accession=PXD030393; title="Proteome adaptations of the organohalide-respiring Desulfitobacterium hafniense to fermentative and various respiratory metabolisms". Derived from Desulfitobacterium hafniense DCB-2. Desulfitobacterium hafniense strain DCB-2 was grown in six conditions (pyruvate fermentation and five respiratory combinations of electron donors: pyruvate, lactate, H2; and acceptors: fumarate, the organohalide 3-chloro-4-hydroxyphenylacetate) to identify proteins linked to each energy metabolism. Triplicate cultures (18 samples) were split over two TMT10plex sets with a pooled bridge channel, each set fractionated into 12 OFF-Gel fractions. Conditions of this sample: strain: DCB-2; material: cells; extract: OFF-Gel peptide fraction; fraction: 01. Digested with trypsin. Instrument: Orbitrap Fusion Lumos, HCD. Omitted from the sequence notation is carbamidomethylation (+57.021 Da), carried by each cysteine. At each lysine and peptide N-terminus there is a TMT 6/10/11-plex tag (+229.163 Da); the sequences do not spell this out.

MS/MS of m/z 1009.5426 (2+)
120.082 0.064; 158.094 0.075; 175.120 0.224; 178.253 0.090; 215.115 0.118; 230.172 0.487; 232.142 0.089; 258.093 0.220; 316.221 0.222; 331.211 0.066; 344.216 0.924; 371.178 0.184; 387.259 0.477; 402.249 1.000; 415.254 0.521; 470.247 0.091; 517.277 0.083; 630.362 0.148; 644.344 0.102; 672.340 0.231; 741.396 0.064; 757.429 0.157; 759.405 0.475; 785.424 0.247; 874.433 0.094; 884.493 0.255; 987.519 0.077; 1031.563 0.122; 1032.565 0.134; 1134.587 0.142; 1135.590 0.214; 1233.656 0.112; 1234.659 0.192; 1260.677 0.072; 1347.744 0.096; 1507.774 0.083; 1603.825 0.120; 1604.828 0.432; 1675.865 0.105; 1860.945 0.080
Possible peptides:
#1 NAPCIVFIDEIDAVGR (very strong, 99%)
Chemical formula: C86[13C]4H145N22[15N]O27S
Bonds covered: 14 of 15
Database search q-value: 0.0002
Protein match: ATP-dependent zinc metalloprotease FtsH (ftsH, B8FZD0)
Location: 248-263
Order taken from the database: P3-C4
Peak annotations:
120.082 0.064 "immonium F"; 158.094 0.075 "y1-NH3"; 175.120 0.224 "y1"; 178.253 0.090 "?"; 215.115 0.118 "y2-NH3"; 230.172 0.487 "whole tag"; 232.142 0.089 "y2"; 258.093 0.220 "int(PC)"; 316.221 0.222 "a1"; 331.211 0.066 "y3"; 344.216 0.924 "b1"; 371.178 0.184 "int(PCI)"; 387.259 0.477 "a2"; 402.249 1.000 "y4"; 415.254 0.521 "b2"; 470.247 0.091 "int(PCIV)"; 517.277 0.083 "y5"; 630.362 0.148 "y6"; 644.344 0.102 "a4"; 672.340 0.231 "b4"; 741.396 0.064 "y7-H2O"; 757.429 0.157 "a5"; 759.405 0.475 "y7"; 785.424 0.247 "b5"; 874.433 0.094 "y8"; 884.493 0.255 "b6"; 987.519 0.077 "y9"; 1031.563 0.122 "b7"; 1032.565 0.134 "b7 isotope"; 1134.587 0.142 "y10"; 1135.590 0.214 "?"; 1233.656 0.112 "y11"; 1234.659 0.192 "?"; 1260.677 0.072 "?"; 1347.744 0.096 "?"; 1507.774 0.083 "?"; 1603.825 0.120 "y14"; 1604.828 0.432 "?"; 1675.865 0.105 "?"; 1860.945 0.080 "?"